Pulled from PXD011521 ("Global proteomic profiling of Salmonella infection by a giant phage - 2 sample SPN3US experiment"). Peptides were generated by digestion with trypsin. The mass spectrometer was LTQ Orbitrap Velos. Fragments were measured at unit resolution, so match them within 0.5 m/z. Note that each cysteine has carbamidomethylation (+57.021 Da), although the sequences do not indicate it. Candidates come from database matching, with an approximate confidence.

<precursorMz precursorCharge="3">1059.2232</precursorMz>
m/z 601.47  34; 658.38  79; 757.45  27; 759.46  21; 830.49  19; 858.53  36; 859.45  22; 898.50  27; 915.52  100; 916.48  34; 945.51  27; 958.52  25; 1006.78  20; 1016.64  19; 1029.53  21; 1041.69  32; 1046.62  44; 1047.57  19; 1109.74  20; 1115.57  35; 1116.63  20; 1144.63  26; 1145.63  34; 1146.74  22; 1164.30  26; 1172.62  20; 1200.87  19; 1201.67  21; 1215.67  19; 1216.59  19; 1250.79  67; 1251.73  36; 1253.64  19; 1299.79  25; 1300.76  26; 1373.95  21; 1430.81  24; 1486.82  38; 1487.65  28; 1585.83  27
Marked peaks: 601.47 -> y6, 658.38 -> y7 +G, 757.45 -> y8 +V, 858.53 -> y9 +T, 915.52 -> y10 +G, 1046.62 -> y11 +M, 1145.63 -> y12 +V, 1216.59 -> y13 +A, 1016.64 -> y21²⁺, 1109.74 -> y22²⁺ +W, 759.46 -> b7, 830.49 -> b8 +A, 958.52 -> b9 +Q, 1144.63 -> b10 +W, 1585.83 -> b14, 1373.95 -> b27²⁺, 1486.82 -> b29²⁺ +LL, 898.50 -> y10-NH3, 1029.53 -> y11-NH3, 1250.79 -> b24-H2O²⁺, 859.45 -> y9 M+1, 916.48 -> y10 M+1, 1047.57 -> y11 M+1, 1146.74 -> y12 M+1
Rank 1: TTTTQLLAQWSQLLGETSAVMGTVGNGLLGK (prob. 0.90)
PTMs: none
Share of listed intensity explained: 67%
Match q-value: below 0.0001
Precursor neutral mass: 3174.648 Da
Residues whose order the peaks leave open: T1-L7, S11-L14, G15-S18, N26-G27, G30-K31